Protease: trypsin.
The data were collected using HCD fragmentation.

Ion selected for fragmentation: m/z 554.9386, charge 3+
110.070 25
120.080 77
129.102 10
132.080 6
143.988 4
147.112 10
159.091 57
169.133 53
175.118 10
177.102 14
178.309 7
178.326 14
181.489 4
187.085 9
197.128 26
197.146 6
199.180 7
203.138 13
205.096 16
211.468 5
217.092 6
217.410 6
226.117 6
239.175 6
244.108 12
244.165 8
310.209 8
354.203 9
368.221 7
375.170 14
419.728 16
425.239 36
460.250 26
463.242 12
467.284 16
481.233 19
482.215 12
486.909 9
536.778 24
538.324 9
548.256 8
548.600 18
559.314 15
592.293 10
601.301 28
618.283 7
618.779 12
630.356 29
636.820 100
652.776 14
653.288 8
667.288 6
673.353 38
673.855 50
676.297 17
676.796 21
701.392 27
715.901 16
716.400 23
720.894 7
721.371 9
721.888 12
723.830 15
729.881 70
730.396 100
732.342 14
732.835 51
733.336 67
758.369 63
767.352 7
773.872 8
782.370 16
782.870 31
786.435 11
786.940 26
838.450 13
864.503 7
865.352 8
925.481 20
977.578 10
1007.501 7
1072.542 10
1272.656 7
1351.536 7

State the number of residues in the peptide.
Length: 15 residues.

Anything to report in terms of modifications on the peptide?
No, there is none to report.

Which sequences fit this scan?
FGWAEFSHAAVGIDR
Match confidence: 0.99

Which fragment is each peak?
175.12 y1, 460.25 y4, 559.31 y5, 630.36 y6, 701.39 y7, 838.45 y8, 419.73 y8^2+, 925.48 y9, 463.24 y9^2+, 1072.54 y10, 536.78 y10^2+, 601.30 y11^2+, 636.82 y12^2+, 486.91 y13^3+, 758.37 y14^2+, 205.10 b2, 592.29 y11-H2O^2+, 187.09 b2-H2O, 177.10 a2, 110.07 imm H, 120.08 imm F, 159.09 imm W